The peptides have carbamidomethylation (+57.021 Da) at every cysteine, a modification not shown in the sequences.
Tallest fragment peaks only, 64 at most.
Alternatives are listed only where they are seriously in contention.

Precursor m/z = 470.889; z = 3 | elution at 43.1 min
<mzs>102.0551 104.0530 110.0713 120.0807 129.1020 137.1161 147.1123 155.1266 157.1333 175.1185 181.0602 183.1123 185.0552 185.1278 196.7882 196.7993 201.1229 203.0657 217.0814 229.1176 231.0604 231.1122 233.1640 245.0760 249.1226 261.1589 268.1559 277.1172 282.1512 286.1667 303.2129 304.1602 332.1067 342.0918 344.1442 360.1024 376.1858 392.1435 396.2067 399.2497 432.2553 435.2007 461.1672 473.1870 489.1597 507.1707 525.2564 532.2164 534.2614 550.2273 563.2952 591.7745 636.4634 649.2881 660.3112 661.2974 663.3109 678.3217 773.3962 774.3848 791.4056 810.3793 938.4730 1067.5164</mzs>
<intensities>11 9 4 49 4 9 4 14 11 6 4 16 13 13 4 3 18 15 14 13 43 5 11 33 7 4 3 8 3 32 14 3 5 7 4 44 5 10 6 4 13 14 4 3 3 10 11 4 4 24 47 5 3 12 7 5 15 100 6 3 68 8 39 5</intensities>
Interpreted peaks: 147.1123 y1 +K | 303.2129 y2 +R | 432.2553 y3 +E | 563.2952 y4 +M | 282.1512 y4(2+) | 678.3217 y5 +D | 791.4056 y6 +L | 396.2067 y6(2+) | 938.4730 y7 +F | 1067.5164 y8 +E | 534.2614 y8(2+) | 591.7745 y9(2+) +D | 649.2881 y10(2+) +D | 229.1176 b2 +LD | 344.1442 b3 +D | 473.1870 b4 +E | 129.1020 y1-18 | 660.3112 y5-18 | 661.2974 y5-17 | 773.3962 y6-18 | 774.3848 y6-17 | 525.2564 y8-18(2+) | 201.1229 a2 | 203.0657 internal DD-28 | 217.0814 internal DE-28 | 231.0604 internal DD | 233.1640 internal FL-28 | 245.0760 internal DE | 249.1226 internal EF-28 | 261.1589 internal FL | 277.1172 internal EF | 342.0918 internal DDE-18 | 360.1024 internal DDE | 376.1858 internal FLD | 392.1435 internal DEF | 507.1707 internal DDEF | 532.2164 internal DMER | 102.0551 E immonium | 104.0530 M immonium | 120.0807 F immonium
Best match: LDDEFLDMERK
Match confidence: 99%
Next best: none close
Monoisotopic mass: 1409.6497 Da
Intensity explained: 75%
Bonds covered: 10 of 10
From protein: Endophilin-A3 (SH3GL3, Q99963)
Protein's organism: Homo sapiens
Order taken from the database: none

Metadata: The sample is from Homo sapiens. Digest: trypsin. The data were collected using HCD fragmentation.